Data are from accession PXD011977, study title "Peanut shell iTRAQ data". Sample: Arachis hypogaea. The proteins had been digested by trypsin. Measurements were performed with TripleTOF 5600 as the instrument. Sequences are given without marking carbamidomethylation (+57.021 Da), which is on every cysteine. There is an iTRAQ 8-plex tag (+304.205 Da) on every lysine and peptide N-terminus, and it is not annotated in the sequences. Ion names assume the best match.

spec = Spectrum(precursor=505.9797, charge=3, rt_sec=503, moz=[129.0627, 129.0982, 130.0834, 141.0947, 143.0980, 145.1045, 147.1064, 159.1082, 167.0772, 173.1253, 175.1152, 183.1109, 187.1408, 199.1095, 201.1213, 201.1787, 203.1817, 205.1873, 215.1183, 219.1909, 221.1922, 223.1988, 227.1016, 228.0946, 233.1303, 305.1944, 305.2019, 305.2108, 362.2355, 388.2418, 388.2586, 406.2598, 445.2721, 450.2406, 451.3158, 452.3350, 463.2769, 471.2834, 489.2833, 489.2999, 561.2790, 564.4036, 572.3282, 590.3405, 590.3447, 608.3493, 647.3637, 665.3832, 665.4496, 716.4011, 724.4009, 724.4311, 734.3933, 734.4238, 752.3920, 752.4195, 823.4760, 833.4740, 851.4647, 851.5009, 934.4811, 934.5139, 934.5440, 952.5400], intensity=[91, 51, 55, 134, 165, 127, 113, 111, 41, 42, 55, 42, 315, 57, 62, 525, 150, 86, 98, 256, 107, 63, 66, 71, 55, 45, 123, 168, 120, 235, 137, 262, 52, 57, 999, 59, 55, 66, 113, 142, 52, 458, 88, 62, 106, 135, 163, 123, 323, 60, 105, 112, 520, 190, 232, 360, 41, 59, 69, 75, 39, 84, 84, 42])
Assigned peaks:
- 451.3158: y1
- 564.4036: y2
- 665.4496: y3
- 406.2598: b1
- 608.3493: b3
- 665.3832: b4
- 752.4195: b5
- 851.4647: b6
- 952.5400: b7
- 489.2999: b2-H2O
- 590.3447: b3-H2O
- 647.3637: b4-H2O
- 734.3933: b5-H2O
- 833.4740: b6-H2O
- 934.5139: b7-H2O
- 183.1109: int. VT-H2O
- 201.1213: int. VT
- 305.2108: intact tag
First choice: TTTGSVTLK
Confidence: 0.99
Formula: C52[13C]14H118N16[15N]2O21
Calculated monoisotopic mass: 1514.9129 Da
Error: +2.9 ppm
Matched intensity: 45%
Backbone bonds with an ion: 7 of 8
Precursor neutral mass: 1514.917 Da